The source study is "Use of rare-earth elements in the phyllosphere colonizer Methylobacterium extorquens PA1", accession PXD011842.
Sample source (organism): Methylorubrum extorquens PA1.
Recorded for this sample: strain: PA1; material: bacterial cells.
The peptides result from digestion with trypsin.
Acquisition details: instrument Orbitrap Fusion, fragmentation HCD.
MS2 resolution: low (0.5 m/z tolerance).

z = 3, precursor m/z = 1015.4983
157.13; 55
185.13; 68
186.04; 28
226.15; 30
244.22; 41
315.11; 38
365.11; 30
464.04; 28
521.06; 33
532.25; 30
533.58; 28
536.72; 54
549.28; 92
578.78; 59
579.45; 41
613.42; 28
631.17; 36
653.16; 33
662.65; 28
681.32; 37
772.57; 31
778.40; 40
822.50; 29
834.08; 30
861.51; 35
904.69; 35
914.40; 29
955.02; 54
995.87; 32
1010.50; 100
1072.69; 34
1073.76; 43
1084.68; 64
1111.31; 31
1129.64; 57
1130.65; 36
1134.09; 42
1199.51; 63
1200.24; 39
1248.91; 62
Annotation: a2+ = 157.13; b2+ = 185.13; y2-H2O+ = 226.15; y2+ = 244.22; y3+ = 315.11; b5-NH3+ = 532.25; b5+ = 549.28; b8-NH3+ = 861.51; y8+ = 904.69; y10+ = 1072.69; y11+ = 1129.64; y11+ 13C = 1130.65; y22++ = 1199.51; b22++ = 1200.24; y23++ = 1248.91
Top candidate: ALSNYVMVMQHGQVVEEGPAEEIFAAPK
Posterior probability: 0.90
Modifications: none
Explained intensity: 42%
Bonds covered: 9 of 27
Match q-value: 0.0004
Protein: Microcin ABC transporter ATP-binding protein (BK022_12200, A0A1S1P571)
Protein's organism: Methylorubrum extorquens
Measured neutral mass: 3043.473 Da